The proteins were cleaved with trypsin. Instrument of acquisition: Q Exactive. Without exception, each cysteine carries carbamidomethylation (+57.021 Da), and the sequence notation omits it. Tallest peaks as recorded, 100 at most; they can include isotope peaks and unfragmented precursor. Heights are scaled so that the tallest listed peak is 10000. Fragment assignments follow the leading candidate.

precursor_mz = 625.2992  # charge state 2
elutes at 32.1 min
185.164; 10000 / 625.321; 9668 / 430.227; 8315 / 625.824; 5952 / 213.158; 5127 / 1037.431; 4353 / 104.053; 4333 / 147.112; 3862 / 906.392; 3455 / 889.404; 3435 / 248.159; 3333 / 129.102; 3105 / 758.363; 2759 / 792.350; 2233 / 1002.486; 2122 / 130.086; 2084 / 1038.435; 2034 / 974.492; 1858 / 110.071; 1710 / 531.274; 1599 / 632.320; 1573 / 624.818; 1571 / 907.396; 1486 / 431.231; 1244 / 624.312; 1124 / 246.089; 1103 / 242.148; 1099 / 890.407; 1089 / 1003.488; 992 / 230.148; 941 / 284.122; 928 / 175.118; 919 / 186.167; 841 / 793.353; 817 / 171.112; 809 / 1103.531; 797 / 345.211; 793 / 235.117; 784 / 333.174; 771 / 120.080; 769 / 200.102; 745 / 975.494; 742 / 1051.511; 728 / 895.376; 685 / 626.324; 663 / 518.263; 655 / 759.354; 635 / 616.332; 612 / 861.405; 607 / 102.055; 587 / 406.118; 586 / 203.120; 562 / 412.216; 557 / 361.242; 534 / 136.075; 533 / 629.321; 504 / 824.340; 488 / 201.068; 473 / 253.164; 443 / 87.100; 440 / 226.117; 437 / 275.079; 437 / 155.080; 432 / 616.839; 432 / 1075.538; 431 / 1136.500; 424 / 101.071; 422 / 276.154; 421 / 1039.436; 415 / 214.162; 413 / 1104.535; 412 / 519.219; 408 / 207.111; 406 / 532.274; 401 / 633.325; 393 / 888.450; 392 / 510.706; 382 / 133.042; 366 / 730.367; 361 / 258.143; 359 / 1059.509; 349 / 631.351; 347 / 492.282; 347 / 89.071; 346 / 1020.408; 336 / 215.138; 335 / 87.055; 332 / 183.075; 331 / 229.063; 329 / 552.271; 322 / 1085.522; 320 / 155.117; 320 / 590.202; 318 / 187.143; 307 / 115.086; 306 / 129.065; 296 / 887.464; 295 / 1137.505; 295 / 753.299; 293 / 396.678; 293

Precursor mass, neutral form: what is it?
It is 1248.584 Da, since (m/z − 1.00728) × 2 gives that value.

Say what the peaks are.
a2 185.164
y4 430.227
b2 213.158
y9 1037.431
imm(M) 104.053
y1 147.112
y8 906.392
y1-H2O 129.102
y7 792.350
y1-NH3 130.086
y9 isotope 1038.435
y5 531.274
y6 632.320
y8 isotope 907.396
y4 isotope 431.231
int. MN 246.089
int. PGE 284.122
a2 isotope 186.167
y7 isotope 793.353
y3 333.174
imm(E) 102.055
int. MNC 406.118
y4-H2O 412.216
int. NC 275.079
int. PG 155.080
y10 1136.500
y2 276.154
y9 2nd isotope 1039.436
b2 isotope 214.162
y9^2+ 519.219
y5 isotope 532.274
y6 isotope 633.325
y9-NH3^2+ 510.706
imm(C(cam)) 133.042
y2-H2O 258.143
y9-NH3 1020.408
imm(N) 87.055
y10 isotope 1137.505
y7^2+ 396.678

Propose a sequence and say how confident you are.
#1 LVMNCTTPGEK (confidence 99%)

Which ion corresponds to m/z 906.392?
For m/z 906.392, the assignment is y8: the last 8 residues (NCTTPGEK), charge 1+.

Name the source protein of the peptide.
Fatty acid binding protein 6 (FABP6, A0A671UIH7), residues 104 to 114.

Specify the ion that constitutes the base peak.
The signal at m/z 185.164 is annotated a2: the first 2 residues (LV), charge 1+, minus CO.

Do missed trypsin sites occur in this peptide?
None present.